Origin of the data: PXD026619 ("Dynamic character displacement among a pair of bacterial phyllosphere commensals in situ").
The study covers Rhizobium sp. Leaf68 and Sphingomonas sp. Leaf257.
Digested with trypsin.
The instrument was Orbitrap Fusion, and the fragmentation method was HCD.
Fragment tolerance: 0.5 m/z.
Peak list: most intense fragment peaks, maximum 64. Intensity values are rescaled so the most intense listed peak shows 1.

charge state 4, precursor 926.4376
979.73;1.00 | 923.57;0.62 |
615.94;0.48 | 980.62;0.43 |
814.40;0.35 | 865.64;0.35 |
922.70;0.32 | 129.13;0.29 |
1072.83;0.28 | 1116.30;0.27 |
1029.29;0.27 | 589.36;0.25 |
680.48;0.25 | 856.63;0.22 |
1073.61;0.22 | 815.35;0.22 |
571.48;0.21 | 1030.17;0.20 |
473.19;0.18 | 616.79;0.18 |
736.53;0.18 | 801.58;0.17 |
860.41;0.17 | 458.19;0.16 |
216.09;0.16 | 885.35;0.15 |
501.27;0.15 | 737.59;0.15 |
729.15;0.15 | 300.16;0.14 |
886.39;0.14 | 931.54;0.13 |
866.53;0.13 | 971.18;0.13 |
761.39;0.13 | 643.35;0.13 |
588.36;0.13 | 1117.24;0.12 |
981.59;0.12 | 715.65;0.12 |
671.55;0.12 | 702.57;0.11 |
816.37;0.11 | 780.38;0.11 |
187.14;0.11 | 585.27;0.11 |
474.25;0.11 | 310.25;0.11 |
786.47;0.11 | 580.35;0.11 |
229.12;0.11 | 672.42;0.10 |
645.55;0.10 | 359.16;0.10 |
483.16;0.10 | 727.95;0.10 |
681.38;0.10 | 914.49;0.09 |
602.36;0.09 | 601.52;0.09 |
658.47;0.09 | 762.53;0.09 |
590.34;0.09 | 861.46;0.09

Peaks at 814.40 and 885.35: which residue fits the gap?
Gap 70.95: alanine (A), residue mass 71.04.

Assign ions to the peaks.
- 310.25: y_2 +YK
- 473.19: y_3 +Y
- 588.36: y_4 +D
- 359.16: y_5^2 +E
- 814.40: y_6 +P
- 885.35: y_7 +A
- 643.35: y_11^2
- 801.58: y_14^2 +MNA
- 865.64: y_15^2 +Q
- 979.73: y_17^2 +ID
- 1029.29: y_18^2 +V
- 715.65: y_19^3 +S
- 1116.30: y_20^2 +S
- 216.09: b_2 +SK
- 458.19: b_4 +IE
- 589.36: b_5 +M
- 761.39: b_7 +GD
- 860.41: b_8 +V
- 931.54: b_9 +A
- 580.35: b_12^2 +GGN
- 615.94: b_13^2 +A
- 780.38: b_16^2 +ELS
- 129.13: y_1-H2O
- 590.34: b_5 M+1
- 815.35: y_6 M+1
- 861.46: b_8 M+1

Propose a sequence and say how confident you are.
  SKIEMGDVAGGNAELSSVIDQMNASGQKAPEDYYK (confident, 99%)

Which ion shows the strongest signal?
The ion at m/z 979.73 is y_17^2, corresponding to the last 17 residues (IDQMNASGQKAPEDYYK), charge 2+.

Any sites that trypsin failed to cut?
Missed cleavages: 2; C-terminal to K2 and K28.

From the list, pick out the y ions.
y2, y3, y4, y5, y6, y7, y11, y14, y15, y17, y18, y19 and y20.

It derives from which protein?
Tetratricopeptide repeat family protein (N4G62_09390, A0ABU5LQM0, Sphingomonas sanguinis), residues 175 to 209.